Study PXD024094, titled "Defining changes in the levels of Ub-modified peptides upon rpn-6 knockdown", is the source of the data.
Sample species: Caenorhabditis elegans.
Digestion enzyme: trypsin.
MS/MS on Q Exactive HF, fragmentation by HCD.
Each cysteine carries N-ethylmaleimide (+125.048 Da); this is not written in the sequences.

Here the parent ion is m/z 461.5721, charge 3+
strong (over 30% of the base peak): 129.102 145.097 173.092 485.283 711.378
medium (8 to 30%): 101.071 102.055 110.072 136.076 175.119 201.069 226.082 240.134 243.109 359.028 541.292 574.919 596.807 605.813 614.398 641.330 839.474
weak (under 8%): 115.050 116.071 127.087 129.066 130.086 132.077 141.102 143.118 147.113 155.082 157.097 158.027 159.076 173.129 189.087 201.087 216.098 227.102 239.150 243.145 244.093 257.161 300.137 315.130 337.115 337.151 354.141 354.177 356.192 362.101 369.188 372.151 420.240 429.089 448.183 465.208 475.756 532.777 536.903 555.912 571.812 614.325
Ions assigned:
101.071 Q immonium
102.055 E immonium
145.097 a2
155.082 b2-18
173.092 b2
175.119 y1
201.087 internal AE
216.098 internal EN-28
226.082 internal EN-18
227.102 internal PE
243.109 internal NQ
243.145 y4^2+
244.093 internal EN
257.161 y2-17
315.130 internal AEN
354.141 internal ENQ-18
356.192 y6^2+
372.151 internal ENQ
420.240 y7^2+
475.756 y8-17^2+
485.283 y4
532.777 y9-17^2+
541.292 y9^2+
596.807 y10-18^2+
605.813 y10^2+
614.325 y5
641.330 y11^2+
711.378 y6
839.474 y7
Putative peptide: TAENQKPEPNVR [99%]
Elemental formula: C57H95N19O21 | Precursor error: -0.4 ppm | Bonds covered: 8 of 11 | Organism: Caenorhabditis elegans | Observed mass: 1381.694 Da | Order taken from the database: N4-Q5, P9-V11